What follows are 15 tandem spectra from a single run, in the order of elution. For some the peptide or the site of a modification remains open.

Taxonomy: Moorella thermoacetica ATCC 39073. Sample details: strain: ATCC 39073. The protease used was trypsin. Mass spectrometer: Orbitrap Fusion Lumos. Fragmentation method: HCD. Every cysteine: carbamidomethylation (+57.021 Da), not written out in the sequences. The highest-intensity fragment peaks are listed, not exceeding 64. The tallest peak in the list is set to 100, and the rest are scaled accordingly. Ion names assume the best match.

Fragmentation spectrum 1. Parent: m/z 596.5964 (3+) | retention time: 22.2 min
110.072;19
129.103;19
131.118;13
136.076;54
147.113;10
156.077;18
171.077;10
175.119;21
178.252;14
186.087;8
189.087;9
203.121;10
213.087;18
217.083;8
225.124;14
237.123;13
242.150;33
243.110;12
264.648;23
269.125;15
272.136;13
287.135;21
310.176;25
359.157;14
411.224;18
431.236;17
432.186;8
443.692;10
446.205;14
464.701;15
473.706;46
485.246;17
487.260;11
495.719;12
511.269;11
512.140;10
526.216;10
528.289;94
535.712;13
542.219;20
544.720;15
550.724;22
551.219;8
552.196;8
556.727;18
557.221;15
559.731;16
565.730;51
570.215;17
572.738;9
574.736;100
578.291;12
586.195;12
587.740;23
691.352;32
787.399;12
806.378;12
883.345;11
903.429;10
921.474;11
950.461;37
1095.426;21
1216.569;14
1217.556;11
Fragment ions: 110.072 [immonium H]; 136.076 [immonium Y]; 175.119 [y1]; 189.087 [a2]; 217.083 [b2]; 264.648 [y4^2]; 431.236 [y3]; 526.216 [internal PDTPD]; 528.289 [y4]; 542.219 [a5]; 570.215 [b5]; 691.352 [y5]; 806.378 [y6]; 883.345 [b8]; 903.429 [y7]; 1095.426 [b10]; 1216.569 [y10]
Putative peptide: TDDTHPDTPDYPQQR at M+2
Estimated probability: 99%
Chemical formula: C74H108N22O30
Monoisotopic mass: 1784.7602 Da
Backbone bonds with an ion: 8 of 14

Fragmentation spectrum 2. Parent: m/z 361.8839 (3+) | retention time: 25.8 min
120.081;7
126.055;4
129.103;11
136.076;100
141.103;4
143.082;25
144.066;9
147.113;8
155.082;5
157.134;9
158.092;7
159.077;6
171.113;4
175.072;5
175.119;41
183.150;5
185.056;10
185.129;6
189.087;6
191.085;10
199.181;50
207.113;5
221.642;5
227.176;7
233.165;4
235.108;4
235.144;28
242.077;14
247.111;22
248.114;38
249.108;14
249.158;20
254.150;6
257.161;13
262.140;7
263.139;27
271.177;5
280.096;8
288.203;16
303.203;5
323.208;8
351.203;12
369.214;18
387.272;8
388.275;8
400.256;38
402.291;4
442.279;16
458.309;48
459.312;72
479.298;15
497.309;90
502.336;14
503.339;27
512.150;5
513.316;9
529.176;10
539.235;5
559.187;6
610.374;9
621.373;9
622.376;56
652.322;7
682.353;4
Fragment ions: no assignments
Putative peptide: none found

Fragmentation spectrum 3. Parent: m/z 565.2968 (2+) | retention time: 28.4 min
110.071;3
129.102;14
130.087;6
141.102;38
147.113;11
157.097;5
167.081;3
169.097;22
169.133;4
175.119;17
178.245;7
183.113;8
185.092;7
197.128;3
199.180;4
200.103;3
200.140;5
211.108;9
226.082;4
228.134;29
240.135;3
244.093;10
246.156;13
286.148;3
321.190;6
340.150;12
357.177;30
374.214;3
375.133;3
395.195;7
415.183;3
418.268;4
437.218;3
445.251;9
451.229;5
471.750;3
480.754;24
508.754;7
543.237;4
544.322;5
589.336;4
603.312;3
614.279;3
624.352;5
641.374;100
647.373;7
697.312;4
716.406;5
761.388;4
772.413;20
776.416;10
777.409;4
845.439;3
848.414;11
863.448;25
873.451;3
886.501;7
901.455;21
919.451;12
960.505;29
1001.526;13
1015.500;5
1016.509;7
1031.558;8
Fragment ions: 169.133 [internal PV-28]; 175.119 [y1]; 197.128 [internal PV]; 200.103 [internal AQ]; 200.140 [a2]; 211.108 [b2-17]; 226.082 [internal NE-18]; 228.134 [b2]; 244.093 [internal NE]; 286.148 [y2-17]; 321.190 [y6^2]; 340.150 [b3-17]; 357.177 [b3]; 374.214 [y3]; 375.133 [internal NEM]; 445.251 [y4]; 451.229 [y8^2]; 544.322 [y5]; 624.352 [y6-17]; 641.374 [y6]; 772.413 [y7]; 901.455 [y8]; 1015.500 [y9]; 1016.509 [y9 13C]
Putative peptide: LNEMPVAAQR at M+1
Estimated probability: 99%
Chemical formula: C47H81N15O15S
Monoisotopic mass: 1127.5757 Da
Backbone bonds with an ion: 8 of 9

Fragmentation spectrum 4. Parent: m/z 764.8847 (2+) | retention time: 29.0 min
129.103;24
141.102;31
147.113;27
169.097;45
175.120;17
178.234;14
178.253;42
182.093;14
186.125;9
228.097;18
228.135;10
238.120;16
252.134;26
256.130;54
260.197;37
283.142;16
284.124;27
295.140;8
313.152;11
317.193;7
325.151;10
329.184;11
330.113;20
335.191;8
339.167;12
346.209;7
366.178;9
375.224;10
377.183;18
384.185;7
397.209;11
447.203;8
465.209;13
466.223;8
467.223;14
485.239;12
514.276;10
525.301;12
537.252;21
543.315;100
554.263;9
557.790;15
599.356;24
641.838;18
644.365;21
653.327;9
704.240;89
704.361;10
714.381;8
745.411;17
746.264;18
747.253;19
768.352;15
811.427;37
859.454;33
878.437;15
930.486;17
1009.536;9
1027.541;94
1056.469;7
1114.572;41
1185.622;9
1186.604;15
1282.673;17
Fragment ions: 129.103 [y1-18]; 147.113 [y1]; 228.097 [b3-18]; 238.120 [internal PAS-18]; 256.130 [internal PAS]; 260.197 [y2]; 283.142 [internal PAN]; 284.124 [internal PAD]; 325.151 [b4-18]; 375.224 [y3]; 397.209 [internal PADL]; 485.239 [internal PANTT]; 514.276 [y10^2]; 525.301 [y5-18]; 543.315 [y5]; 557.790 [y11^2]; 641.838 [y13^2]; 644.365 [y6]; 745.411 [y7]; 859.454 [y8]; 930.486 [y9]; 1009.536 [y10-18]; 1027.541 [y10]; 1114.572 [y11]; 1185.622 [y12]; 1282.673 [y13]
Putative peptide: GSTPASPANTTPADLK at M+1
Estimated probability: 99%
Chemical formula: C64H106N18O25
Monoisotopic mass: 1526.7577 Da
Backbone bonds with an ion: 12 of 15

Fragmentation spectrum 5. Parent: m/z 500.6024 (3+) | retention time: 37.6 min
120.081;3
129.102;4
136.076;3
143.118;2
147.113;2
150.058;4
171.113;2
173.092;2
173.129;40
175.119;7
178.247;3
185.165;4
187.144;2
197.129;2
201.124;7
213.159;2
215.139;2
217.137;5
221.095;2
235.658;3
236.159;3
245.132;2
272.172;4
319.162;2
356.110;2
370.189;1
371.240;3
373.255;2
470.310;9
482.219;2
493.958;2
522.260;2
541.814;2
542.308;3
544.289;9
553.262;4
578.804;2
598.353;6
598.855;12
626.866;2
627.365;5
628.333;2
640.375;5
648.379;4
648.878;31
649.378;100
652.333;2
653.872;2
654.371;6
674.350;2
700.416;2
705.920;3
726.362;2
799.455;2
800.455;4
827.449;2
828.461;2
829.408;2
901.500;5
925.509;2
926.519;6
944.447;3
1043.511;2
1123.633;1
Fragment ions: 129.102 [y1-18]; 147.113 [y1]; 217.137 [a2]; 245.132 [b2]; 522.260 [y9^2]; 578.804 [y10^2]; 628.333 [y11^2]; 829.408 [y7]; 944.447 [y8]; 1043.511 [y9]
Putative peptide: MLVIVDN[Deamidated]GRQPEK
Estimated probability: 60%

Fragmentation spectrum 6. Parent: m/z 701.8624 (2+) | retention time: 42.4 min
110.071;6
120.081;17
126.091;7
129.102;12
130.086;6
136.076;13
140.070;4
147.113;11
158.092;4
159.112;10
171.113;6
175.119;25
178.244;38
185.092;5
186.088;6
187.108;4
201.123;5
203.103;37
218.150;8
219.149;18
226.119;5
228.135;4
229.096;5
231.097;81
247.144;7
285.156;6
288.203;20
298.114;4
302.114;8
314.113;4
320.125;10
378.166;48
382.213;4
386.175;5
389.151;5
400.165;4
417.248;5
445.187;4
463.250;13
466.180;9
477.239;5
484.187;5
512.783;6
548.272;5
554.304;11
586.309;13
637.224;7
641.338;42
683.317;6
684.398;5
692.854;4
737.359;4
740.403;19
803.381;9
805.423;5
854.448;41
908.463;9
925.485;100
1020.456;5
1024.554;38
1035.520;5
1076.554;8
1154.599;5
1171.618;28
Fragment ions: 110.071 [immonium H]; 120.081 [immonium F]; 158.092 [y1-17]; 159.112 [internal VS-28]; 171.113 [internal VA]; 175.119 [y1]; 186.088 [internal AN]; 187.108 [internal VS]; 203.103 [a2]; 219.149 [internal FV-28]; 231.097 [b2]; 247.144 [internal FV]; 285.156 [internal VAN]; 288.203 [y2]; 378.166 [b3]; 417.248 [y3]; 463.250 [y8^2]; 477.239 [b4]; 512.783 [y9^2]; 548.272 [b5]; 554.304 [y4]; 586.309 [y10^2]; 641.338 [y5]; 692.854 [parent-17^2]; 740.403 [y6]; 854.448 [y7]; 908.463 [y8-17]; 925.485 [y8]; 1024.554 [y9]; 1154.599 [y10-17]; 1171.618 [y10]
Putative peptide: TEFVANVSHELR at M+1
Estimated probability: 99%
Chemical formula: C61H96N18O20
Monoisotopic mass: 1400.7048 Da
Backbone bonds with an ion: 10 of 11

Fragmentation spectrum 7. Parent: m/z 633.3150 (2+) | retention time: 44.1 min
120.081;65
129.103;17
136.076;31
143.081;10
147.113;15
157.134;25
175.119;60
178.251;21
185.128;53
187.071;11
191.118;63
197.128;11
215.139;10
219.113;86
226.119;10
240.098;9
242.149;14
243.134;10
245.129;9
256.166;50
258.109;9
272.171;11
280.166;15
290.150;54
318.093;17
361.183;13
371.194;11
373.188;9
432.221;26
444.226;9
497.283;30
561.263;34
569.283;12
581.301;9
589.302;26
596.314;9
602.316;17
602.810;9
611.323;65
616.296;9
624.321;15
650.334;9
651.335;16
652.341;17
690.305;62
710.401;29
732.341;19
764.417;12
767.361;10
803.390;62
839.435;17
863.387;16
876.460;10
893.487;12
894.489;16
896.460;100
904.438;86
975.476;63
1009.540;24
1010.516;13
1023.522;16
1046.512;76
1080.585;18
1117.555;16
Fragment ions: 120.081 [immonium F]; 143.081 [internal AA]; 175.119 [y1]; 187.071 [internal GE]; 191.118 [a2]; 197.128 [internal TL-18]; 215.139 [internal TL]; 219.113 [b2]; 240.098 [internal EAG-18]; 243.134 [internal LE]; 258.109 [internal EAG]; 290.150 [b3]; 361.183 [b4]; 432.221 [y4]; 444.226 [b5-18]; 561.263 [y5]; 690.305 [y6]; 803.390 [y7]; 904.438 [b9]; 975.476 [y9]; 1046.512 [y10]; 1117.555 [y11]
Putative peptide: FAAATLEEAGER at M+1
Estimated probability: 99%
Chemical formula: C54H85N15O20
Monoisotopic mass: 1263.6095 Da
Backbone bonds with an ion: 10 of 11

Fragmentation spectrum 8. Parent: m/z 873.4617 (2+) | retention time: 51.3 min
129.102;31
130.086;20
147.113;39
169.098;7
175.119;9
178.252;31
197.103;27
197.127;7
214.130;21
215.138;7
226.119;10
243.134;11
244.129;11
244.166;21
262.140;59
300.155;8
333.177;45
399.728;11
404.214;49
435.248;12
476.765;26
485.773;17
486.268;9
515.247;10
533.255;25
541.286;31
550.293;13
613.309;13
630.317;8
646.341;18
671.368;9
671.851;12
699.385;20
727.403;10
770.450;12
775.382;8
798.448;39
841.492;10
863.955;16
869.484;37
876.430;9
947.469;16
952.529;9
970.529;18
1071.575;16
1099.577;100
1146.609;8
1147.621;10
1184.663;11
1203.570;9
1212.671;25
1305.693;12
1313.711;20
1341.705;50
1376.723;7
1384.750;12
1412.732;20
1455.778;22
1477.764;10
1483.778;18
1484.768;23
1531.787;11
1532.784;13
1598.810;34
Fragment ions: 129.102 [y1-18]; 130.086 [y1-17]; 147.113 [y1]; 197.103 [b2-17]; 214.130 [b2]; 215.138 [internal EI-28]; 243.134 [internal EI]; 244.129 [y2-18]; 262.140 [y2]; 333.177 [y3]; 399.728 [b8^2]; 404.214 [y4]; 435.248 [b9^2]; 476.765 [b10-18^2]; 485.773 [b10^2]; 515.247 [y5-18]; 533.255 [y5]; 541.286 [b11-18^2]; 550.293 [b11^2]; 646.341 [y6]; 699.385 [b7]; 770.450 [a8]; 775.382 [y7]; 798.448 [b8]; 841.492 [a9]; 863.955 [parent-18^2]; 869.484 [b9]; 876.430 [y8]; 947.469 [y9]; 952.529 [b10-18]; 970.529 [b10]; 1071.575 [a11]; 1099.577 [b11]; 1184.663 [a12]; 1212.671 [b12]; 1313.711 [a13]; 1341.705 [b13]; 1384.750 [a14]; 1412.732 [b14]; 1455.778 [a15]; 1483.778 [b15]; 1531.787 [y15]; 1532.784 [y15 13C]; 1598.810 [b16]
Putative peptide: GRPTSSLVATEIEAADK at M+1
Estimated probability: 99%
Chemical formula: C73H125N21O28
Monoisotopic mass: 1743.9003 Da
Backbone bonds with an ion: 11 of 16

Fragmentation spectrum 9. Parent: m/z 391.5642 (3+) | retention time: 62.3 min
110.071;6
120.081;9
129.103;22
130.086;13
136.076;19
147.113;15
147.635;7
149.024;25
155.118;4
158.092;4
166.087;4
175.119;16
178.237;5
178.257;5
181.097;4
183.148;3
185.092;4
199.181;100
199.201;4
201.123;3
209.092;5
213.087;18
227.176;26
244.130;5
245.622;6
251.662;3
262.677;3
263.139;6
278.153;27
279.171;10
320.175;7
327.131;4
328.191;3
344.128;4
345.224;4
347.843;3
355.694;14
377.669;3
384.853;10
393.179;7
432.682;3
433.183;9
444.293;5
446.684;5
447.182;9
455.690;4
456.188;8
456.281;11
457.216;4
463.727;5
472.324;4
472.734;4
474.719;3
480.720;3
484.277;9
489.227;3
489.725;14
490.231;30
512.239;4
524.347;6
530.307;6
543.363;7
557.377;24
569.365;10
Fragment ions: 129.103 [y1-18]; 130.086 [y1-17]; 147.113 [y1]; 245.622 [y4^2]; 278.153 [y2]; 393.179 [y3]; 456.281 [b4]; 490.231 [y4]; 569.365 [b5]
Putative peptide: LKVDLLPDMK at M+1
Estimated probability: 99%
Chemical formula: C53H94N12O15S
Monoisotopic mass: 1170.6682 Da
Backbone bonds with an ion: 6 of 9

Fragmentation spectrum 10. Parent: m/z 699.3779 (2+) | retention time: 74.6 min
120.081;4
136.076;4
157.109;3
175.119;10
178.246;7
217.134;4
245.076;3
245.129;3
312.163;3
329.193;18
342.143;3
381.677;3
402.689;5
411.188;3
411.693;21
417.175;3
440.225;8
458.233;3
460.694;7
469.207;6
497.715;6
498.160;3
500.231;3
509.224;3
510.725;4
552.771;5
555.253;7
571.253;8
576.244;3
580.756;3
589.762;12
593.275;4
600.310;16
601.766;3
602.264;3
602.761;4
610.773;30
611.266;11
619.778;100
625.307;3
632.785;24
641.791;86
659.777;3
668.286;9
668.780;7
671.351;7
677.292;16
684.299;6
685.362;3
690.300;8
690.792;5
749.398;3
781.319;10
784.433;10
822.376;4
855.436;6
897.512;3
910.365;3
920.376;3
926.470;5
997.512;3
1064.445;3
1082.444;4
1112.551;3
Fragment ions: 245.076 [b2]; 411.188 [b4-18]; 500.231 [b5]; 600.310 [y8]; 671.351 [y9]; 784.433 [y10]; 897.512 [y11]
Putative peptide: EDLAAILAPGGGGAGK at M+1
Estimated probability: 55%

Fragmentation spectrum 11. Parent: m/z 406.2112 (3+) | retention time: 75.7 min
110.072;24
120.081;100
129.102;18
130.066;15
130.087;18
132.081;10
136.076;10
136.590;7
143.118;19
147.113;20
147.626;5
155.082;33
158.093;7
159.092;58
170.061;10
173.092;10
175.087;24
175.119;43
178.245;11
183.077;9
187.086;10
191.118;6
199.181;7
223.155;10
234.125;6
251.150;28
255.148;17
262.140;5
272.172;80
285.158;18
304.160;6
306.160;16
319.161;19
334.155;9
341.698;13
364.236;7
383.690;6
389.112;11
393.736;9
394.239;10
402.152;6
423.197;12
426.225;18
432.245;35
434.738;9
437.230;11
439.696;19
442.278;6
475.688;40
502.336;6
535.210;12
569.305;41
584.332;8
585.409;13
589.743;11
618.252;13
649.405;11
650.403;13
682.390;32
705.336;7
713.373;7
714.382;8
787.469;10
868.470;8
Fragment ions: 110.072 [immonium H]; 120.081 [immonium F]; 129.102 [y1-18]; 130.087 [y1-17]; 147.113 [y1]; 159.092 [immonium W]; 173.092 [a2]; 183.077 [b2-18]; 223.155 [internal LH-28]; 251.150 [internal LH]; 262.140 [y2]; 285.158 [y5^2]; 306.160 [internal FW-28]; 319.161 [y3]; 334.155 [internal FW]; 341.698 [y6^2]; 364.236 [internal LHL]; 383.690 [b6-18^2]; 423.197 [internal HLGD]; 426.225 [y7-17^2]; 432.245 [y4]; 434.738 [y7^2]; 437.230 [internal WLH]; 569.305 [y5]; 682.390 [y6]; 868.470 [y7]
Putative peptide: EAFWLHLGDK at M+1
Estimated probability: 99%
Chemical formula: C58H82N14O15
Monoisotopic mass: 1214.6084 Da
Backbone bonds with an ion: 7 of 9

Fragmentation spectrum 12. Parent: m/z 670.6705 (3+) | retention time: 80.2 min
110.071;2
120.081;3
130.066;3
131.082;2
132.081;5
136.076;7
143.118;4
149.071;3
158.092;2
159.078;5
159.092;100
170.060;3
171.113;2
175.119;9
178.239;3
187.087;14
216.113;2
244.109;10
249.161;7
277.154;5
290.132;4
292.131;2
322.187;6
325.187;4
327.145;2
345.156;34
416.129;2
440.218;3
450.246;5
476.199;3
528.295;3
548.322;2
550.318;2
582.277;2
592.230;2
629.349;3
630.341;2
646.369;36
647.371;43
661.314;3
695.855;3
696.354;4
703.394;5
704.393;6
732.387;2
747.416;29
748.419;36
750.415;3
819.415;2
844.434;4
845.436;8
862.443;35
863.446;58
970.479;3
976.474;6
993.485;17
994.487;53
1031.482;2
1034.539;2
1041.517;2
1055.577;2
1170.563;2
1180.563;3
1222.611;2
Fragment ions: 110.071 [immonium H]; 120.081 [immonium F]; 136.076 [immonium Y]; 249.161 [a2]; 277.154 [b2]; 695.855 [y13^2]; 696.354 [y13^2 13C]; 844.434 [b8]; 845.436 [b8 13C]; 1034.539 [y9]; 1222.611 [y11]
Putative peptide: LYQVDPAGMGQFYHAALK at M+1
Estimated probability: 35%

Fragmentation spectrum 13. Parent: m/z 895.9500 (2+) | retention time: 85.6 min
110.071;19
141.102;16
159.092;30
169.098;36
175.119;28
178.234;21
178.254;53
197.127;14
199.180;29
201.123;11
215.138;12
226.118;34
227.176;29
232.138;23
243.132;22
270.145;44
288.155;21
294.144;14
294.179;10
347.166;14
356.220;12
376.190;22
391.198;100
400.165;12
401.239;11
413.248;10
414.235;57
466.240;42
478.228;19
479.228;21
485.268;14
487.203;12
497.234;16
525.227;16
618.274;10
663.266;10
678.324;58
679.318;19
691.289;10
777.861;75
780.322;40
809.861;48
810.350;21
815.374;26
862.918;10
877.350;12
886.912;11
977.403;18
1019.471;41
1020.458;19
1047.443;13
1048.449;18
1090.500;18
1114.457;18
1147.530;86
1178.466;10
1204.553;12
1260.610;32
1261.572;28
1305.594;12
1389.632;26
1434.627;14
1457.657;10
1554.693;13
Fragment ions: 110.071 [immonium H]; 175.119 [y1]; 232.138 [y2]; 270.145 [b3-18]; 288.155 [b3]; 356.220 [internal LIE]; 401.239 [b4]; 466.240 [y4]; 678.324 [y6]; 815.374 [y7]; 1019.471 [y9]; 1090.500 [y10]; 1147.530 [y11]; 1260.610 [y12]; 1389.632 [y13]
Putative peptide: SSLIELGAGFHPDFSGR at M+1
Estimated probability: 99%
Chemical formula: C80H120N22O25
Monoisotopic mass: 1788.8795 Da
Backbone bonds with an ion: 11 of 16
Taxon: Neomoorella thermoacetica

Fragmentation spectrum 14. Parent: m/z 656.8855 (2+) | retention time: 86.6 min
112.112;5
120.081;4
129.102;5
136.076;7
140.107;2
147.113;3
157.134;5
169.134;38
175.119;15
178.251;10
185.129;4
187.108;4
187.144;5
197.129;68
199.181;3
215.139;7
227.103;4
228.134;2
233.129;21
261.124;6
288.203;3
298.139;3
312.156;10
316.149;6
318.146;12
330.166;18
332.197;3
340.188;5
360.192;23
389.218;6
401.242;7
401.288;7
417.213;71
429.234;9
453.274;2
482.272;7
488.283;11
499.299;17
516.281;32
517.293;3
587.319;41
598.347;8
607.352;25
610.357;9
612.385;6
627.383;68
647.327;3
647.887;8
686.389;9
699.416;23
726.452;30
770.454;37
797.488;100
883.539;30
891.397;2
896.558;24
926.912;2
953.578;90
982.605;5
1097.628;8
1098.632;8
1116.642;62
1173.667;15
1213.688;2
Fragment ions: 175.119 [y1]; 187.144 [a2]; 197.129 [b2-18]; 215.139 [b2]; 288.203 [y2]; 298.139 [internal TDV-18]; 312.156 [b3-18]; 316.149 [internal TDV]; 330.166 [b3]; 401.242 [a4]; 429.234 [b4]; 482.272 [y4-17]; 499.299 [y4]; 612.385 [y5]; 699.416 [y6]; 770.454 [y7]; 883.539 [y8]; 982.605 [y9]; 1097.628 [y10]; 1098.632 [y10 13C]
Putative peptide: LTDVLASIPNLR at M+1
Estimated probability: 99%
Chemical formula: C58H102N16O18
Monoisotopic mass: 1310.7558 Da
Backbone bonds with an ion: 9 of 11

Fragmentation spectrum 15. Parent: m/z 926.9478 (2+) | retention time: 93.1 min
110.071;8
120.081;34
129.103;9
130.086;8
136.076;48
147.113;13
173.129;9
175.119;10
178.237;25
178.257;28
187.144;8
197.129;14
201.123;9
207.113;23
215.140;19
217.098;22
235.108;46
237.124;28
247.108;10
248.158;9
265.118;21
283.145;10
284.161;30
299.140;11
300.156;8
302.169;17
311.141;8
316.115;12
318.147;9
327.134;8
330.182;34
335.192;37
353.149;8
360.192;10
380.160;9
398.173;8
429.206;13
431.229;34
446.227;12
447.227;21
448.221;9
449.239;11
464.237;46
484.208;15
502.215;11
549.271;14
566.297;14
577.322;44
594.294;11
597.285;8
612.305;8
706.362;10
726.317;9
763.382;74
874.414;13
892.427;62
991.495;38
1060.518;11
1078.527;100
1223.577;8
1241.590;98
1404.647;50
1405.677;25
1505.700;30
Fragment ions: 120.081 [immonium F]; 129.103 [y1-18]; 130.086 [y1-17]; 136.076 [immonium Y]; 147.113 [y1]; 173.129 [internal SL-28]; 187.144 [internal LT-28]; 197.129 [internal LT-18]; 201.123 [internal SL]; 207.113 [a2]; 215.140 [internal LT]; 217.098 [b2-18]; 235.108 [b2]; 237.124 [internal TY-28]; 247.108 [internal TY-18]; 248.158 [y2]; 265.118 [internal TY]; 284.161 [internal SLT-18]; 299.140 [internal YY-28]; 300.156 [internal GEI]; 302.169 [internal SLT]; 316.115 [internal EGE]; 327.134 [internal YY]; 330.182 [b3-18]; 335.192 [y3]; 431.229 [b4-18]; 446.227 [y4-18]; 449.239 [b4]; 464.237 [y4]; 577.322 [y5]; 594.294 [b5-18]; 612.305 [b5]; 706.362 [y6]; 763.382 [y7]; 874.414 [y8-18]; 892.427 [y8]; 991.495 [y9]; 1060.518 [y10-18]; 1078.527 [y10]; 1223.577 [y11-18]; 1241.590 [y11]; 1404.647 [y12]; 1505.700 [y13]
Putative peptide: FSLTYYSVEGEIESTK
Estimated probability: 99%
Chemical formula: C84H125N17O30
Monoisotopic mass: 1851.8778 Da
Backbone bonds with an ion: 14 of 15